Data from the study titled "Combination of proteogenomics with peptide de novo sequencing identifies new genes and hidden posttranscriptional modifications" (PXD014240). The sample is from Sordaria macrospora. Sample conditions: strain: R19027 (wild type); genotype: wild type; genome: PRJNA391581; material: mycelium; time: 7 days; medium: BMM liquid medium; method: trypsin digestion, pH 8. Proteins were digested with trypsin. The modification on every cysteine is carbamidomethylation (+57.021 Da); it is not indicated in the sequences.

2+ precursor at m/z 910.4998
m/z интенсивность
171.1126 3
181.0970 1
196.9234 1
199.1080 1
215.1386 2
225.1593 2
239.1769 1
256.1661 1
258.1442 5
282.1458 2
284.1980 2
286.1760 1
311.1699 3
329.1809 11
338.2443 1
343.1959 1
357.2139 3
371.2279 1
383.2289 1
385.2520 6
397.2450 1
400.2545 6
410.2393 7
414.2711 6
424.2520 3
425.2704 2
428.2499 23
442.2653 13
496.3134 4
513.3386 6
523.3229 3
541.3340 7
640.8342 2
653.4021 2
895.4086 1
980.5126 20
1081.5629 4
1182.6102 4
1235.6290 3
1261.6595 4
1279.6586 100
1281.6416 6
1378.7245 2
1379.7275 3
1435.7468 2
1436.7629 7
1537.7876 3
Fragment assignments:
* 980.5126 = y10
* 1081.5629 = y11
* 1182.6102 = y12
* 1279.6586 = y13
* 1378.7245 = y14
* 171.1126 = b2
* 284.1980 = b3
* 442.2653 = b5
* 541.3340 = b6
* 1435.7468 = b16
* 1261.6595 = y13-H2O
* 424.2520 = b5-H2O
* 523.3229 = b6-H2O
* 414.2711 = a5
* 513.3386 = a6
* 181.0970 = internal PT-H2O
* 199.1080 = internal PT
* 215.1386 = internal IT
* 258.1442 = internal TGV
* 286.1760 = internal AIT
* 343.1959 = internal AITG
* 371.2279 = internal ITGV
Match: VAITGVPTTPSSN(-17.03)GAVPLR - likely, 65%
Precursor neutral mass: 1818.985 Da